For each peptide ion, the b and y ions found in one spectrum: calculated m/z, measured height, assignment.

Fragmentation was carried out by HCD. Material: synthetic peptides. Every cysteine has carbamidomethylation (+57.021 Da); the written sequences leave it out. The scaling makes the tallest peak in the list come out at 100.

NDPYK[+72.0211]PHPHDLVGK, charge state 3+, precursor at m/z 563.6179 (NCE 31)
(147.11 68) [y(1)+]
(152.10 1) [y(3)++]
(204.13 47) [y(2)+]
(230.08 90) [b(2)+]
(303.20 21) [y(3)+]
(383.22 50) [y(7)++]
(416.29 21) [y(4)+]
(451.75 22) [y(8)++]
(490.19 5) [b(4)+]
(500.27 64) [y(9)++]
(511.24 4) [b(8)++]
(600.33 41) [y(10)++]
(681.86 36) [y(11)++]
(730.39 100) [y(12)++]
(765.43 68) [y(7)+]
(787.36 4) [b(6)+]
(787.90 7) [y(13)++]
(902.48 8) [y(8)+]
(924.42 2) [b(7)+]
(999.54 88) [y(9)+]
(1199.65 5) [y(10)+]

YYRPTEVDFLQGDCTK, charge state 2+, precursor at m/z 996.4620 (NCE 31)
(147.11 82) [y(1)+]
(248.16 43) [y(2)+]
(327.13 9) [b(2)+]
(408.19 100) [y(3)+]
(483.24 62) [b(3)+]
(512.74 4) [b(8)++]
(523.22 20) [y(4)+]
(542.24 8) [y(9)++]
(580.24 95) [y(5)+]
(580.29 1) [b(4)+]
(586.27 11) [b(9)++]
(642.82 10) [b(10)++]
(681.34 3) [b(5)+]
(706.85 4) [b(11)++]
(708.30 37) [y(6)+]
(755.35 7) [y(13)++]
(792.87 4) [b(13)++]
(810.38 17) [b(6)+]
(821.38 18) [y(7)+]
(833.40 5) [y(14)++]
(909.45 22) [b(7)+]
(914.93 2) [y(15)++]
(968.45 54) [y(8)+]
(1024.47 97) [b(8)+]
(1083.48 18) [y(9)+]
(1171.54 33) [b(9)+]
(1182.55 8) [y(10)+]
(1284.63 48) [b(10)+]
(1311.59 4) [y(11)+]
(1412.68 52) [b(11)+]
(1469.71 13) [b(12)+]
(1509.69 27) [y(13)+]
(1584.73 42) [b(13)+]
(1744.76 14) [b(14)+]
(1845.81 6) [b(15)+]

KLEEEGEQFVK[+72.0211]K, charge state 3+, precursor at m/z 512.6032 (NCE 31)
(147.11 34) [y(1)+]
(223.65 4) [y(3)++]
(242.19 14) [b(2)+]
(297.19 11) [y(4)++]
(315.16 2) [b(5)++]
(343.67 2) [b(6)++]
(347.23 100) [y(2)+]
(361.22 2) [y(5)++]
(371.23 16) [b(3)+]
(408.19 3) [b(7)++]
(446.30 80) [y(3)+]
(472.22 1) [b(8)++]
(500.27 21) [b(4)+]
(545.76 1) [b(9)++]
(593.37 80) [y(4)+]
(595.29 1) [b(10)++]
(629.31 19) [b(5)+]
(647.81 1) [y(10)++]
(686.34 42) [b(6)+]
(721.42 22) [y(5)+]
(815.38 34) [b(7)+]
(850.47 2) [y(6)+]
(907.49 2) [y(7)+]
(943.44 17) [b(8)+]
(1036.53 1) [y(8)+]
(1090.51 4) [b(9)+]
(1165.57 1) [y(9)+]

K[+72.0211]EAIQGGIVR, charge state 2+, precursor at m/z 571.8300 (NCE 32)
(175.12 31) [y(1)+]
(274.19 9) [y(2)+]
(330.17 56) [b(2)+]
(401.20 55) [b(3)+]
(444.29 3) [y(4)+]
(501.31 39) [y(5)+]
(514.29 7) [b(4)+]
(629.37 65) [y(6)+]
(642.35 1) [b(5)+]
(742.46 40) [y(7)+]
(813.49 100) [y(8)+]
(942.54 34) [y(9)+]
(968.54 2) [b(9)+]

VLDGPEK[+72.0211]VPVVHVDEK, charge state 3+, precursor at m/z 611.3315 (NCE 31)
(147.11 7) [y(1)+]
(213.16 14) [b(2)+]
(276.16 6) [y(2)+]
(314.16 1) [y(5)++]
(328.19 5) [b(3)+]
(363.69 1) [y(6)++]
(385.21 3) [b(4)+]
(391.18 5) [y(3)+]
(406.21 1) [b(7)++]
(413.23 1) [y(7)++]
(461.75 8) [y(8)++]
(482.26 1) [b(5)+]
(490.25 4) [y(4)+]
(504.27 1) [b(9)++]
(511.29 2) [y(9)++]
(603.34 1) [b(11)++]
(611.30 100) [b(6)+]
(627.31 10) [y(5)+]
(724.39 6) [y(12)++]
(726.38 8) [y(6)+]
(752.90 5) [y(13)++]
(810.42 4) [y(14)++]
(811.42 3) [b(7)+]
(825.45 2) [y(7)+]
(866.96 1) [y(15)++]
(910.49 1) [b(8)+]
(922.50 38) [y(8)+]
(1021.57 7) [y(9)+]
(1221.68 2) [y(10)+]
(1350.73 1) [y(11)+]

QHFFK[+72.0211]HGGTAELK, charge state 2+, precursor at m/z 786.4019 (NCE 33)
(147.11 75) [y(1)+]
(260.20 56) [y(2)+]
(266.12 59) [b(2)+]
(413.19 46) [b(3)+]
(675.37 67) [y(7)+]
(812.43 100) [y(8)+]
(1159.61 99) [y(10)+]
(1306.68 72) [y(11)+]

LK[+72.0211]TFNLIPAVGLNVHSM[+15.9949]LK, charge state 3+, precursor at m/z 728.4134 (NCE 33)
(147.11 6) [y(1)+]
(260.20 4) [y(2)+]
(314.21 50) [b(2)+]
(338.69 5) [b(5)++]
(407.23 4) [y(3)+]
(415.26 25) [b(3)+]
(494.26 11) [y(4)+]
(507.77 8) [y(9)++]
(557.31 12) [y(10)++]
(562.32 3) [b(4)+]
(592.83 5) [y(11)++]
(631.32 24) [y(5)+]
(641.35 46) [y(12)++]
(676.37 30) [b(5)+]
(697.89 7) [y(13)++]
(730.39 9) [y(6)+]
(789.45 46) [b(6)+]
(844.43 18) [y(7)+]
(902.53 7) [b(7)+]
(957.52 6) [y(8)+]
(1014.54 31) [y(9)+]
(1113.61 13) [y(10)+]
(1184.65 10) [y(11)+]
(1281.70 100) [y(12)+]
(1394.78 7) [y(13)+]

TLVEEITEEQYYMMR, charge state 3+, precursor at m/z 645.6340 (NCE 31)
(175.12 37) [y(1)+]
(215.14 61) [b(2)+]
(300.64 1) [y(4)++]
(306.16 34) [y(2)+]
(314.21 4) [b(3)+]
(382.17 1) [y(5)++]
(437.20 61) [y(3)+]
(443.25 15) [b(4)+]
(446.20 2) [y(6)++]
(572.29 27) [b(5)+]
(600.26 95) [y(4)+]
(682.30 1) [y(10)++]
(685.38 10) [b(6)+]
(746.83 1) [y(11)++]
(763.33 100) [y(5)+]
(786.42 3) [b(7)+]
(891.39 51) [y(6)+]
(915.47 6) [b(8)+]
(1020.43 22) [y(7)+]
(1149.47 3) [y(8)+]
(1172.57 1) [b(10)+]
(1250.52 13) [y(9)+]
(1335.63 1) [b(11)+]
(1621.69 2) [y(12)+]